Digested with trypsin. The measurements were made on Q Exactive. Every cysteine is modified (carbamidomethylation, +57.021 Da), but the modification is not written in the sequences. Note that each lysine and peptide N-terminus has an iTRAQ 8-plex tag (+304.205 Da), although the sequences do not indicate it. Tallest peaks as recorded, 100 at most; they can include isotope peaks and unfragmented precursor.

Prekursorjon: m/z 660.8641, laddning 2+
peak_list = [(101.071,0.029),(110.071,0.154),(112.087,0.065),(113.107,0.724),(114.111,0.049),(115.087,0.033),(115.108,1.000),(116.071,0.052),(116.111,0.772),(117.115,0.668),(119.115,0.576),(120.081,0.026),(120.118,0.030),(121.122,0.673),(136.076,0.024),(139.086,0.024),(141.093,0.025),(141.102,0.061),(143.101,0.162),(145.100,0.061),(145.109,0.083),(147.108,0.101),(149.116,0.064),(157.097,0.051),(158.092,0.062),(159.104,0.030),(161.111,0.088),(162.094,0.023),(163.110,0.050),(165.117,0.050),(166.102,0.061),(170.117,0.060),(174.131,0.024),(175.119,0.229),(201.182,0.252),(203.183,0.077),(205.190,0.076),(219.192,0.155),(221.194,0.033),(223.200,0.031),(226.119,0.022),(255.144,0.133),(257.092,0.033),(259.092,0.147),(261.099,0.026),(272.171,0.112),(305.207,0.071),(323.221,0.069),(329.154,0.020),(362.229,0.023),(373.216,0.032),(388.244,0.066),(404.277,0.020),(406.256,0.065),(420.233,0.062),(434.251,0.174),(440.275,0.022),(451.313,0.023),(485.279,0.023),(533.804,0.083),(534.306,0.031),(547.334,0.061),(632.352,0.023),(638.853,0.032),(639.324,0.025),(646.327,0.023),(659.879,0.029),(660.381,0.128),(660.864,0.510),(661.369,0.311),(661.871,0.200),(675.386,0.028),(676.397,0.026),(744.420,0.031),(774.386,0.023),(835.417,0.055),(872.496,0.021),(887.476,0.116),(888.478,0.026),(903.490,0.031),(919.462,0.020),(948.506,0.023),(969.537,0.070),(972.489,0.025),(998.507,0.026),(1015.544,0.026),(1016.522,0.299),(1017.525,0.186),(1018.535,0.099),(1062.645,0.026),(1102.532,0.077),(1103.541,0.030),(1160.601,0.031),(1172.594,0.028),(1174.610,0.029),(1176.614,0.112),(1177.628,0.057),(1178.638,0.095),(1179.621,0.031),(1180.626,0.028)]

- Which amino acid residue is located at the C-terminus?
  Arginine (R).

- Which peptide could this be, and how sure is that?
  {"ELQCLTPR": 0.99}

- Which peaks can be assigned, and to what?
  101.071 (imm(Q)) | 112.087 (imm(R-NH3)) | 113.107 (tag reporter) | 114.111 (tag reporter) | 115.108 (tag reporter) | 116.111 (tag reporter) | 117.115 (tag reporter) | 119.115 (tag reporter) | 120.118 (tag reporter) | 121.122 (tag reporter) | 158.092 (y1-NH3) | 175.119 (y1) | 255.144 (y2-NH3) | 272.171 (y2) | 305.207 (tag ion) | 373.216 (y3) | 406.256 (a1) | 434.251 (b1) | 547.334 (b2) | 646.327 (y5) | 660.864 (parent^2) | 661.369 (parent^2 iso1) | 661.871 (parent^2 iso2) | 675.386 (b3) | 774.386 (y6) | 835.417 (b4) | 887.476 (y7) | 888.478 (y7 iso1) | 948.506 (b5)

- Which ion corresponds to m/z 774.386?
  m/z 774.386, ion y6, the last 6 residues (QCLTPR), charge 1+.

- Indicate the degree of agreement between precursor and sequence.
  The computed m/z is 660.8660; the error is therefore -2.9 ppm.

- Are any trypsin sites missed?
  The peptide contains none.